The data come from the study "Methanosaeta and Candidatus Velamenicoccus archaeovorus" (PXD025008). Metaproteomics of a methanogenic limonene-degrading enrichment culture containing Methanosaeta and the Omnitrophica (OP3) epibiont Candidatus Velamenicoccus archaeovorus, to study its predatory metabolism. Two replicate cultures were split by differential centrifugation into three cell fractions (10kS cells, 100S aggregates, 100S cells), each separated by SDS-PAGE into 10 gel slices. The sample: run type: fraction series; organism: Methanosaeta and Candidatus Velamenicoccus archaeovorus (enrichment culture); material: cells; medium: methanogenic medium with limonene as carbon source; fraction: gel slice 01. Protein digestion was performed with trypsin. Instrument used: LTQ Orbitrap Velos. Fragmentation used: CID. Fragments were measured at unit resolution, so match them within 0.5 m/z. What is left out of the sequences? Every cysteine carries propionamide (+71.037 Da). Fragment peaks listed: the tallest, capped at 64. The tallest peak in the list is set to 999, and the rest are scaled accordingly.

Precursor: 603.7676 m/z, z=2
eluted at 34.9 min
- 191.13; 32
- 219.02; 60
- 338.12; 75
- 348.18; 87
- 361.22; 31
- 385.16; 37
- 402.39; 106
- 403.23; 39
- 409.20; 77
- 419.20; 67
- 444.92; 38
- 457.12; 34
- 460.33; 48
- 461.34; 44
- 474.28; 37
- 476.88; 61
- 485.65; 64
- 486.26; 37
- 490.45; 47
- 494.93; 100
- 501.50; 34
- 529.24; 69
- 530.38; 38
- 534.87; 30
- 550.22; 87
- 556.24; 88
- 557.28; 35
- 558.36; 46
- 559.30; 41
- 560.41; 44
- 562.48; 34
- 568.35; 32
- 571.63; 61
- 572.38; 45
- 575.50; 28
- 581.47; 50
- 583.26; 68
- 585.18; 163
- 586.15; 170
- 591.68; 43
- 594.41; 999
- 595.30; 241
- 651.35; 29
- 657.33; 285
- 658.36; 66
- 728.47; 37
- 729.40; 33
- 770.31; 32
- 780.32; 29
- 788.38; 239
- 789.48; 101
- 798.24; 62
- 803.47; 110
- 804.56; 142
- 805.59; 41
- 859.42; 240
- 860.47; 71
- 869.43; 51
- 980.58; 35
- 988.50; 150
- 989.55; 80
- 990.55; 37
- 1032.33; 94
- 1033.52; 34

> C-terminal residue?
R, arginine.

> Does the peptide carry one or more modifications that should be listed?
Affirmative: oxidation on M7.

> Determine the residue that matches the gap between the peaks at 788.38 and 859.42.
Spacing 71.04 -> alanine (A), residue mass 71.04.

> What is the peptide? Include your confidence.
- FAEAMTM[+15.9949]AYR, 99%

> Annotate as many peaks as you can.
  594.41 p-H2O 2+
  657.33 y5
  859.42 y7
  788.38 y6
  988.50 y8
  789.48 y6 isotope
  494.93 y8 2+
  1032.33 b9
  556.24 y4
  550.22 b5
  348.18 b3
  989.55 y8 isotope
  409.20 y3
  338.12 y2
  860.47 y7 isotope
  419.20 b4
  658.36 y5 isotope
  798.24 b7
  219.02 b2
  869.43 b8
  557.28 y4 isotope
  1033.52 b9 isotope
  191.13 a2
  651.35 b6
  780.32 b7-H2O

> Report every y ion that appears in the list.
y2, y3, y4, y5, y6, y7 and y8.

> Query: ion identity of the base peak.
At m/z 594.41 the ion is p-H2O 2+, which denotes the whole peptide after loss of water.

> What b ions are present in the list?
b2, b3, b4, b5, b6, b7, b8 and b9.